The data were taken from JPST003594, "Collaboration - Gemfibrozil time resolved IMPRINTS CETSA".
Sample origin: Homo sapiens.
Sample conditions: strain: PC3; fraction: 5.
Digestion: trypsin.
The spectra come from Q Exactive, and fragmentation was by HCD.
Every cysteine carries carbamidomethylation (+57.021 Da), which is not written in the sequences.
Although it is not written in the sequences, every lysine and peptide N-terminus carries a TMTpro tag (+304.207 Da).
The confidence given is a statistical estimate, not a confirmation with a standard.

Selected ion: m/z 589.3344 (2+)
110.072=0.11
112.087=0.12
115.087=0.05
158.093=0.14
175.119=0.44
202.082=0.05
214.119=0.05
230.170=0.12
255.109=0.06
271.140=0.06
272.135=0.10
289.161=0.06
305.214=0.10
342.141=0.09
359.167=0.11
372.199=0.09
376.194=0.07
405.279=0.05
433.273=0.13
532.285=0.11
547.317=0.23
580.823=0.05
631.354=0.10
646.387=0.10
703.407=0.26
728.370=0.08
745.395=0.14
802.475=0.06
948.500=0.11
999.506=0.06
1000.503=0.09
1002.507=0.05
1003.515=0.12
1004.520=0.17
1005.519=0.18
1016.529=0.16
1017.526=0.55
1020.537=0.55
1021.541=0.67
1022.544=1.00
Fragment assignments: 112.087 [imm(R-NH3)], 158.093 [y_1-NH3], 175.119 [y_1], 271.140 [internal-NVG], 272.135 [y_2-NH3], 289.161 [y_2], 305.214 [cleaved tag], 359.167 [y_3-NH3], 376.194 [y_3], 405.279 [a_1], 433.273 [b_1], 532.285 [y_5], 547.317 [b_2], 580.823 [p-NH3++], 631.354 [y_6], 646.387 [b_3], 703.407 [b_4], 728.370 [y_7-NH3], 745.395 [y_7], 802.475 [b_5]
Leading candidate: QNVGVSNR
Probability correct: 0.99
Close rivals: none close
Elemental formula: C42[13C]7H85N15[15N]2O16; Calculated monoisotopic mass: 1176.6536 Da; Mass error: +0.6 ppm; Explained intensity: 37%; Precursor neutral mass: 1176.654 Da; Residues the ladder does not order: none